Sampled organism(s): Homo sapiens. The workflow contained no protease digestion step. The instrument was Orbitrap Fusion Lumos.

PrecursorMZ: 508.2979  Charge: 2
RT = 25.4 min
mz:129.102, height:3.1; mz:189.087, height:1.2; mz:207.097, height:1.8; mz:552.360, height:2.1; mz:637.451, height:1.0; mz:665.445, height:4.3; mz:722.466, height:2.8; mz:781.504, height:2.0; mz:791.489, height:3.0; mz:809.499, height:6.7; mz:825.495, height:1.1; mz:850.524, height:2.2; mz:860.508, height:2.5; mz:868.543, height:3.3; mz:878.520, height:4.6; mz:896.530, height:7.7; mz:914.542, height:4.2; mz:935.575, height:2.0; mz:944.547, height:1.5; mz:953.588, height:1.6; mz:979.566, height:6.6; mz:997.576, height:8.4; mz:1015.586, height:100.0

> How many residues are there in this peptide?
10 residues in total.

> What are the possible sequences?
APRKVLGSST, 0.99

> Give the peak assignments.
precursor: 1015.586
b9: 896.530
b8: 809.499
b9-H2O: 878.520
b6: 665.445
b8-H2O: 791.489
b7: 722.466
b5: 552.360
a8: 781.504
y2: 207.097
y9: 944.547
y2-H2O: 189.087
a6: 637.451

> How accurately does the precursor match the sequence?
With a calculated m/z of 508.2984, the error comes to -0.9 ppm.

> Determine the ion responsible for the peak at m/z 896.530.
You are looking at b9 at m/z 896.530, which corresponds to the first 9 residues (APRKVLGSS), charge 1+.

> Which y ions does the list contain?
y2 and y9.

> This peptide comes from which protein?
PCNA-associated factor (PCLAF, Q15004), residues 21 to 30.